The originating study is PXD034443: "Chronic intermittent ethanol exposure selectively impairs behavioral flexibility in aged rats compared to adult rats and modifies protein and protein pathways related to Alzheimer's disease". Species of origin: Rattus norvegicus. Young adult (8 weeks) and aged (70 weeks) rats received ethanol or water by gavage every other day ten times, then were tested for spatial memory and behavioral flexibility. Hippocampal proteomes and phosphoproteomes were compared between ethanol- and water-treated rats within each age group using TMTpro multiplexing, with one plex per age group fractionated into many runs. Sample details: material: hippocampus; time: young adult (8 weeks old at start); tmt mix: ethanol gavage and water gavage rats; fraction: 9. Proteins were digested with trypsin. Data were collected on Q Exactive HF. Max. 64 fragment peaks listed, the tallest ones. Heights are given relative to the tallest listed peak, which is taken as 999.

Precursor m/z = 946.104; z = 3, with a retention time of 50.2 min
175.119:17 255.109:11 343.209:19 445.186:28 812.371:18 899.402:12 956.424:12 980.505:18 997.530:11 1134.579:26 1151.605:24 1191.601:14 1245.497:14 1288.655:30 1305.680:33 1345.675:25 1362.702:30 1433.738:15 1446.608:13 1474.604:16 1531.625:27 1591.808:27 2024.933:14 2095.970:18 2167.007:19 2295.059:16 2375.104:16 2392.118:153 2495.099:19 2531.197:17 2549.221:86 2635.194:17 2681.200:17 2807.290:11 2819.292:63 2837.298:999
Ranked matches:
- (ac)-MDRPGAAASGC(cam)ESAAGPGPGPGASWRPAR (confident)
Elemental formula: C117H182N40O39S2
Share of listed intensity explained: 36%
Bond coverage: 15 of 28
Order not shown by the fragments: M1-R3, G5-A6, C11-E12, S13-A14, P17-G18, P19-G20, P21-R26, P27-A28
Annotation: 2392.118 [y(26)]; 1305.680 [y(13)]; 1288.655 [y(13)-NH3]; 1362.702 [y(14)]; 445.186 [b(3)]; 1591.808 [y(17)]; 1531.625 [b(16)]; 1134.579 [y(11)-NH3]; 1345.675 [y(14)-NH3]; 1151.605 [y(11)]; 343.209 [y(3)]; 2167.007 [y(23)]; 2095.970 [y(22)]; 980.505 [y(9)-NH3]; 812.371 [b(8)]; 175.119 [y(1)]; 2531.197 [y(27)-NH3]; 2295.059 [y(25)]; 2375.104 [y(26)-NH3]; 1474.604 [b(15)]; 1433.738 [y(15)]; 2024.933 [y(21)]; 1245.497 [b(12)]; 1191.601 [y(12)-NH3]; 1446.608 [a(15)]; 899.402 [b(9)]; 956.424 [b(10)]; 997.530 [y(9)]